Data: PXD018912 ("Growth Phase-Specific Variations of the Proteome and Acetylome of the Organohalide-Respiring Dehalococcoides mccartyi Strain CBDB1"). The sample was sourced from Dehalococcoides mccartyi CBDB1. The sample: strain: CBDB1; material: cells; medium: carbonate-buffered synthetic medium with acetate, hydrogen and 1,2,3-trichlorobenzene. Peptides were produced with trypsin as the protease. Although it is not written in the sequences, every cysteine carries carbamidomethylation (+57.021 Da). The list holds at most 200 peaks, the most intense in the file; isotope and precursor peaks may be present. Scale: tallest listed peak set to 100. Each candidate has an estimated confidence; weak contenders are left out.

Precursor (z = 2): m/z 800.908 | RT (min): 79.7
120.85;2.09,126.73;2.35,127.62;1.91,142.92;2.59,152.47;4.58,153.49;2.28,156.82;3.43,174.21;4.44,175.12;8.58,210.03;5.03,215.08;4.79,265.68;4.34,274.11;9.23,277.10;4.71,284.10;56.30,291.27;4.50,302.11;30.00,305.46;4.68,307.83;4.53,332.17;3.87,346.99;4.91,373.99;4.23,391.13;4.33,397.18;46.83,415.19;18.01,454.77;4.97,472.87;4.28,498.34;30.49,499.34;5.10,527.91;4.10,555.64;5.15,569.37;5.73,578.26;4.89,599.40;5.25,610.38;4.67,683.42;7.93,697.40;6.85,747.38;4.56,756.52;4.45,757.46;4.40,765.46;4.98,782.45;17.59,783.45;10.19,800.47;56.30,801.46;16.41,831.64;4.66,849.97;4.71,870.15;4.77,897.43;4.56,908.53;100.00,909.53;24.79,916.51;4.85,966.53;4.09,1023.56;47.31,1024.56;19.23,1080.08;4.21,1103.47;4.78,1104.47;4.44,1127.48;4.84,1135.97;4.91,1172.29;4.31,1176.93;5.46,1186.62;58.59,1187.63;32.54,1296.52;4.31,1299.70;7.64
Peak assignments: y8 908.53; y10 1186.62; b3-H2O 284.10; y9 1023.56; b4-H2O 397.18; y10 13C 1187.63; y4 498.34; b3 302.11; y8 13C 909.53; y9 13C 1024.56; b4 415.19; a3 274.11; y1 175.12; y6 683.42; y11 1299.70; y5 569.37; y4 13C 499.34; y8 2+ 454.77; b5 578.26; b2 215.08; b10 1103.47; b10 13C 1104.47
Interpretation: [+43.0058]-GNSLYDPQNAPLIR
How sure: high, 85%
Cleavages seen: 9 of 13
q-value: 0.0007
Precursor neutral mass: 1599.801 Da
Order taken from the database: G1-N2, P7-Q8, P11-I13